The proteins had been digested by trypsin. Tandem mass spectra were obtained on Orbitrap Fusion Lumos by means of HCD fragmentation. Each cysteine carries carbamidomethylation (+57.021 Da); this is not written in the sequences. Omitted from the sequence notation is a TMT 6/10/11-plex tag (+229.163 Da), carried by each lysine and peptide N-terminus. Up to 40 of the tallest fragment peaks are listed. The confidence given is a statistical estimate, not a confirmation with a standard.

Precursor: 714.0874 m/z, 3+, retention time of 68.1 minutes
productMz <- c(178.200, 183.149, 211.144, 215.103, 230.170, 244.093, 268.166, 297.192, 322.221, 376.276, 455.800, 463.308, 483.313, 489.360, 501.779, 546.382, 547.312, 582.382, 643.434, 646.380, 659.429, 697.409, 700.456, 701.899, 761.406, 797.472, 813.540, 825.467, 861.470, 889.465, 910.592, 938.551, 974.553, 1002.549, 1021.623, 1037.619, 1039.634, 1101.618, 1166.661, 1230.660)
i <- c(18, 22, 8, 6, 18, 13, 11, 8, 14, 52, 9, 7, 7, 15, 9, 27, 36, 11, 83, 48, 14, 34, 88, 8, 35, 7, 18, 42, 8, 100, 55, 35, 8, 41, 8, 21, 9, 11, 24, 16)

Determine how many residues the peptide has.
16 residues in total.

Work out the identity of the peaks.
- y1 +K, 376.276
- y2 +I, 489.360
- y3 +G, 546.382
- y4 +P, 643.434
- y4²⁺, 322.221
- y5 +G, 700.456
- y6 +L, 813.540
- y7 +P, 910.592
- y7²⁺, 455.800
- y8 +E, 1039.634
- y13²⁺, 797.472
- b3 +M(ox)GL, 547.312
- b4 +V, 646.380
- b5 +D, 761.406
- b6 +Q, 889.465
- b7 +L, 1002.549
- b8 +V, 1101.618
- b9 +E, 1230.660
- y8-H2O, 1021.623
- b3-CH4SO, 483.313
- b4-CH4SO, 582.382
- b5-CH4SO, 697.409
- b6-CH4SO, 825.467
- b7-CH4SO, 938.551
- b8-CH4SO, 1037.619
- b9-CH4SO, 1166.661
- a6, 861.470
- a7, 974.553
- int(PL-CO), 183.149
- int(PL), 211.144
- int(VD), 215.103
- int(DQ), 244.093
- int(PLG), 268.166
- whole tag, 230.170

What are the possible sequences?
{"M(ox)GLVDQLVEPLGPGIK": 0.99}